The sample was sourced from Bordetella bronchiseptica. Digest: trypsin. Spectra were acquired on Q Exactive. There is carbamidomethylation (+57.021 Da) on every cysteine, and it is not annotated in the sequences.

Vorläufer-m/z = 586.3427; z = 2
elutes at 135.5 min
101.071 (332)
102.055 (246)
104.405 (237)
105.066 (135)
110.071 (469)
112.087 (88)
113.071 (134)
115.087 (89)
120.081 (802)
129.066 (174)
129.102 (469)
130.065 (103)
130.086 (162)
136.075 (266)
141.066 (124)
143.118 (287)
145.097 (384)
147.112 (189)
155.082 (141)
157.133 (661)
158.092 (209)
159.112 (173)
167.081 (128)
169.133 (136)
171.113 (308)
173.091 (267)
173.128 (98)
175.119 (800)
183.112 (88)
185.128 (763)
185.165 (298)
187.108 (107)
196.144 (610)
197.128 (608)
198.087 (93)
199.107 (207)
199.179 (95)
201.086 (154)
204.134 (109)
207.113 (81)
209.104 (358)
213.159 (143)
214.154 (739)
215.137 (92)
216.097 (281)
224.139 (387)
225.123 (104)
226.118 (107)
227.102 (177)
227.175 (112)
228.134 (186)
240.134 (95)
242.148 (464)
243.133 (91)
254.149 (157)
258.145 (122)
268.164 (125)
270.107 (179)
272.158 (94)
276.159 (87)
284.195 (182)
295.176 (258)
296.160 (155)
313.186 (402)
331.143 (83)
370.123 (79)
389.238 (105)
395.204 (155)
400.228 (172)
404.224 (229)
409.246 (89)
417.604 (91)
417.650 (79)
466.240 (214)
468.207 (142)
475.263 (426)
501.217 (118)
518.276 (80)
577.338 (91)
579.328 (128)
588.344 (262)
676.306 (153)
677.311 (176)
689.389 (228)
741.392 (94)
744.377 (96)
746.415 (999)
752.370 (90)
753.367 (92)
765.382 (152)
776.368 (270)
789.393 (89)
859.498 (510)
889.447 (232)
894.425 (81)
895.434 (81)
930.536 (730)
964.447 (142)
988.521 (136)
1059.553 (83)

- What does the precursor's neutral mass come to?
  It is 1170.671 Da, since (m/z − 1.00728) × 2 gives that value.

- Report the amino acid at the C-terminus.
  R, that is, arginine.

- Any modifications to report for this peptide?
  No.

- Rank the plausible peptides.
  QLALGTLAGATR
Est. probability: 0.99

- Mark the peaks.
  746.415: y8 | 175.119: y1 | 214.154: a2 | 930.536: y10 | 859.498: y9 | 242.148: b2 | 475.263: y5 | 313.186: b3 | 224.139: b2-H2O | 101.071: a1 | 588.344: y6 | 295.176: b3-H2O | 404.224: y4 | 689.389: y7 | 158.092: y1-NH3 | 254.149: internal LGT-H2O | 296.160: b3-NH3 | 225.123: b2-NH3 | 272.158: internal LGT | 577.338: p-H2O++ | 409.246: b4-NH3 | 112.087: immonium R-NH3
Apparently also in the isolation window: LAVIEEELEK (2+, m/z 586.82): 147.112: y1 | 185.128: b2 | 284.195: b3 | 389.238: y3 | 776.368: y6 | 889.447: y7 | 988.521: y8 | 1059.553: y9